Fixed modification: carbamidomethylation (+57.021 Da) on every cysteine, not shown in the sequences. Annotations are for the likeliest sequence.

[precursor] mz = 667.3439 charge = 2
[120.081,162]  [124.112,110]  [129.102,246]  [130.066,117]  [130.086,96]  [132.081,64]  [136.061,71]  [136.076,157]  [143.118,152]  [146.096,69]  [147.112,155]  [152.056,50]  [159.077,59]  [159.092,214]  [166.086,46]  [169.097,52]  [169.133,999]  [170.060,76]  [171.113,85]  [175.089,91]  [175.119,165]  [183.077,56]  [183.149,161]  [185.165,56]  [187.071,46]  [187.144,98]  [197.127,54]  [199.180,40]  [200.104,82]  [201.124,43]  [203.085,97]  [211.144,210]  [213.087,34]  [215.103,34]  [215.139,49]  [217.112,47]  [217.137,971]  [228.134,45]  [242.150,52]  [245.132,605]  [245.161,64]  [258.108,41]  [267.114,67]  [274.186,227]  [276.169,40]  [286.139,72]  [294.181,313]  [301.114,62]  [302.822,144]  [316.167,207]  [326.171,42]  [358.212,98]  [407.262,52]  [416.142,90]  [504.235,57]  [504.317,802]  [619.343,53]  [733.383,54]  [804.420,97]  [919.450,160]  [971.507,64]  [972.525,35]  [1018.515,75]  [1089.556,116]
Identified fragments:
217.14,a2
504.32,y4
245.13,b2
294.18,y2
129.10,y1-H2O
211.14,internal PL
316.17,b3
120.08,imm. F
183.15,internal PL-CO
919.45,y8
147.11,y1
143.12,internal AV-CO
1089.56,y10
358.21,internal PLF
804.42,y7
203.09,internal MA
130.09,y1-NH3
175.09,internal MA-CO
416.14,internal DAND
171.11,internal AV
1018.52,y9
286.14,internal AVD
301.11,internal DAN
159.08,internal DA-CO
733.38,y6
619.34,y5
407.26,y3
187.07,internal DA
326.17,internal DPL
276.17,y2-H2O
213.09,internal DP
215.10,internal VD
Top hit: IMAVDANDPLFK (prob. 0.99)
Mods: none | Monoisotopic mass: 1332.6748 Da | Explained intensity: 61% | Cleavages seen: 10 of 11 | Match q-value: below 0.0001 | Measured neutral mass: 1332.673 Da

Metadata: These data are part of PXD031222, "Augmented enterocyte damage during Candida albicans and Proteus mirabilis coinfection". Organisms in this study: Candida albicans and Proteus mirabilis HI4320. The sample: strain: HI4320; medium: KBM cell culture medium; treatment: none (unconditioned medium); time: 5 h. enzyme=trypsin. The data come from Q Exactive HF.